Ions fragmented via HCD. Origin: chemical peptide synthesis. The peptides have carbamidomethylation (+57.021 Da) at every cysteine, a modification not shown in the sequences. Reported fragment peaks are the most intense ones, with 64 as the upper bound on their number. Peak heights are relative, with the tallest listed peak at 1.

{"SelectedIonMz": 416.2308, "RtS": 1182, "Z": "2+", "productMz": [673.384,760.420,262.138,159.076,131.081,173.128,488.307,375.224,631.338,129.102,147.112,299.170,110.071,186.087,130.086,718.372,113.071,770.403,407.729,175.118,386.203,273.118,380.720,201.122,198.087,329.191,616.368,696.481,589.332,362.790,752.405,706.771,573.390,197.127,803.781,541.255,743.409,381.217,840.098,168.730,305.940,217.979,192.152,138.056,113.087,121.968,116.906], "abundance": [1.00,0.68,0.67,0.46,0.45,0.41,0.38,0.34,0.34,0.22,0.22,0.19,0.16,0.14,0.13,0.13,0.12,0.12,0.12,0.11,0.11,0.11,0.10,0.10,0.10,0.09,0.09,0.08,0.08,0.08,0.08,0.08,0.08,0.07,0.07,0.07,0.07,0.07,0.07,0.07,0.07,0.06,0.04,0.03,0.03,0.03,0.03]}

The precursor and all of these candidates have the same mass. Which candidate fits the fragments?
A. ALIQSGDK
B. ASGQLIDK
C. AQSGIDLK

B, peptide ASGQLIDK.

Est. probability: 99%
What each peak is:
129.10: y1-H2O+
130.09: y1-NH3+
131.08: a2+
147.11: y1+
159.08: b2+
186.09: int. GQ
198.09: b3-H2O+
262.14: y2+
273.12: int. SGQ
299.17: int. GQL
375.22: y3+
380.72: y7++
386.20: int. SGQL
488.31: y4+
616.37: y5+
673.38: y6+
760.42: y7+